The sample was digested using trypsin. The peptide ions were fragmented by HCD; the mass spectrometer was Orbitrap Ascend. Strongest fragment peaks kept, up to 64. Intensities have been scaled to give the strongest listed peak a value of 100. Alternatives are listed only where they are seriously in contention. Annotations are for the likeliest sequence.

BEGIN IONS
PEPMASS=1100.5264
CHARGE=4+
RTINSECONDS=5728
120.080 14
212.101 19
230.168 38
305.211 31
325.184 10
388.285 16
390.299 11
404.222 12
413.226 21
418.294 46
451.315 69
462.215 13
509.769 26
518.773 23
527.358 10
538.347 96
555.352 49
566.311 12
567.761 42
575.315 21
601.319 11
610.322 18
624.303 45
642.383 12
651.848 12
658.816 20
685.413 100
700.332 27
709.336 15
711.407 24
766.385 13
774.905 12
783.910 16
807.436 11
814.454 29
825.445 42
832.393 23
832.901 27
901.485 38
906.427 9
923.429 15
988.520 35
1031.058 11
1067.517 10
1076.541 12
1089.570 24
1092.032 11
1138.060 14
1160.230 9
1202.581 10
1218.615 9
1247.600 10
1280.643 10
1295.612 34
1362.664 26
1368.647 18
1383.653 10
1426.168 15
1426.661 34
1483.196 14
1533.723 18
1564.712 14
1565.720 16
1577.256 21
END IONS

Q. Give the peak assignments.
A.
* 685.413 = y3
* 538.347 = y2
* 451.315 = y1
* 555.352 = b2
* 418.294 = b1
* 624.303 = b8 2+
* 825.445 = b5-H3PO4
* 567.761 = b7 2+
* 901.485 = y5
* 988.520 = y6
* 1426.661 = y20 2+ isotope
* 305.211 = cleaved tag
* 814.454 = y4
* 832.901 = b12 2+ isotope
* 1362.664 = y10
* 711.407 = b4-H3PO4
* 1089.570 = y7
* 518.773 = b7-H3PO4 2+
* 832.393 = b12 2+
* 413.226 = b5-H3PO4 2+
* 575.315 = b8-H3PO4 2+
* 658.816 = b9-H2O 2+
* 212.101 = internal NP
* 1368.647 = y19 2+
* 1565.720 = y12 isotope
* 709.336 = b10-H2O 2+
* 1426.168 = y20 2+
* 923.429 = b5
* 120.080 = imm. F
* 1564.712 = y12
* 462.215 = b5 2+
* 642.383 = b3
* 390.299 = a1
* 527.358 = a2
* 325.184 = internal PNL
* 1247.600 = b8
* 1218.615 = y8

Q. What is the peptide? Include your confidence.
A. [+304.2071]-LHSS[+79.9663]NPNLSTLDFGEEK[+304.2071]NYSDGSETSSEFSK[+304.2071], fairly confident or [+304.2071]-LHS[+79.9663]SNPNLSTLDFGEEK[+304.2071]NYSDGSETSSEFSK[+304.2071], doubtful